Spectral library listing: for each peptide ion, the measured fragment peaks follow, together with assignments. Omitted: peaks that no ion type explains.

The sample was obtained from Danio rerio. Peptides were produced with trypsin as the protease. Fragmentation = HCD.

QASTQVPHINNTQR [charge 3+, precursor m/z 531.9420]
161.09 8 int(ST-CO)
171.08 14 int(ST-H2O)
172.11 20 a2
175.12 16 y1
182.09 13 b2-H2O
183.08 14 b2-NH3
189.09 5 int(ST)
200.10 8 b2
207.12 17 int(PH-CO)
223.16 5 int(HI-CO)
230.11 20 int(TQ)
235.12 38 int(PH)
251.15 5 int(HI)
269.12 4 b3-H2O
270.11 4 b3-NH3
299.14 13 int(STQ-H2O)
317.15 11 int(STQ)
348.21 4 int(PHI)
370.17 6 b4-H2O
387.20 5 y3-NH3
416.21 15 b8-H2O 2+
441.73 48 y7 2+
490.26 89 y8 2+
498.23 24 b5-H2O
518.27 11 y4
525.94 29 p-H2O 3+
539.79 12 y9 2+
595.31 17 y10-NH3 2+
597.30 21 b6-H2O
615.28 6 y5-NH3
632.31 61 y5
697.86 7 y12 2+
745.40 64 y6
882.46 26 y7
979.51 100 y8
1078.57 6 y9
P(correct): 99%